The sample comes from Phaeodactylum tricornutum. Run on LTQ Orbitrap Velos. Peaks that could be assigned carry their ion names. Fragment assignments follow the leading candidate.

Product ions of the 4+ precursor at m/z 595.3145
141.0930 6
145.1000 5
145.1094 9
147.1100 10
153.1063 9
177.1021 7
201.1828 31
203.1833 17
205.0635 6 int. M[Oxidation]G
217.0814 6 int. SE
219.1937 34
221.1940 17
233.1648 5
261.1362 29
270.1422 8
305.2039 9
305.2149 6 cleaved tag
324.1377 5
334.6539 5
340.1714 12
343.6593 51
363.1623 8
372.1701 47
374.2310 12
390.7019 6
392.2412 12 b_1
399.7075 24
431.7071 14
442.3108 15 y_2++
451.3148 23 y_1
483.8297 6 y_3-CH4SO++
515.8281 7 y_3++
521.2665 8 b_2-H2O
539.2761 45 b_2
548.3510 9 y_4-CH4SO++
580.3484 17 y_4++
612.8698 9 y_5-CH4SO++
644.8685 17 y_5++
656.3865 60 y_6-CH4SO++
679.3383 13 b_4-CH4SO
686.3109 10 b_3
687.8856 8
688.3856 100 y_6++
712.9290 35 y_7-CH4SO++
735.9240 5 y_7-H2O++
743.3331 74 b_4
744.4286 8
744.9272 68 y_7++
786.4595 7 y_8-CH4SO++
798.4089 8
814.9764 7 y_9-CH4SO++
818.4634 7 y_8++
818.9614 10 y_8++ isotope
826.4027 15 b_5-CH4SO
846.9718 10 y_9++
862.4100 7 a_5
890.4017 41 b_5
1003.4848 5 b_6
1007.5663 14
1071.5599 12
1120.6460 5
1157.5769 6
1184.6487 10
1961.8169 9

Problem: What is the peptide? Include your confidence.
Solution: [iTRAQ8plex]-SM[Oxidation]M[Oxidation]GFISEEM[Oxidation]K[iTRAQ8plex]K[iTRAQ8plex]
Assignment confidence: 0.99

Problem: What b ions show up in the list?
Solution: b1, b2, b3, b4, b5 and b6.

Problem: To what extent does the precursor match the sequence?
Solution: The theoretical value, m/z 595.3188, yields a relative error of -7.2 ppm.